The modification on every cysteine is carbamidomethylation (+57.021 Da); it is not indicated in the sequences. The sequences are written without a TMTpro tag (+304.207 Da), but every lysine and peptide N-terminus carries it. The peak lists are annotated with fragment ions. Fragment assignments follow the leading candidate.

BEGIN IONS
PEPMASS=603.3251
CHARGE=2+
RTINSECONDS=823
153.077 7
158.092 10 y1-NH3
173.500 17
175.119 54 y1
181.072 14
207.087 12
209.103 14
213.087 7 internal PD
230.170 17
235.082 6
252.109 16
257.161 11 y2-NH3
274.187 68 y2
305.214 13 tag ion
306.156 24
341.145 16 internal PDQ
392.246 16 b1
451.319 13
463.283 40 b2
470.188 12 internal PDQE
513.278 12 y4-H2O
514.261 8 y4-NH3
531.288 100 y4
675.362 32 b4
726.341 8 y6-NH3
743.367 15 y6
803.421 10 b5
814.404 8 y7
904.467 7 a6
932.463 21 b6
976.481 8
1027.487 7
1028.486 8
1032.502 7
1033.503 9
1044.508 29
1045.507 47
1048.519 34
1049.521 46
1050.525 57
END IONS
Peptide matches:
1. SAPDQEVR (0.99)
Modifications: only the fixed ones
Formula: C44[13C]7H85N13[15N]2O18
Mass error: -1.3 ppm
Matched intensity: 54%
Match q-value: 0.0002
From protein: ADP-ribosylation factor-like protein 3 (Arl3, P37996)
Protein positions: 12-19
Organism: Rattus norvegicus
Precursor neutral mass: 1204.636 Da

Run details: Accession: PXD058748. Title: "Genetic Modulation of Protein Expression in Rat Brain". Material from Rattus norvegicus was analysed. Recorded for this sample: material: whole brain. The enzyme used for digestion was trypsin. Which instrument and fragmentation? Orbitrap Fusion and HCD.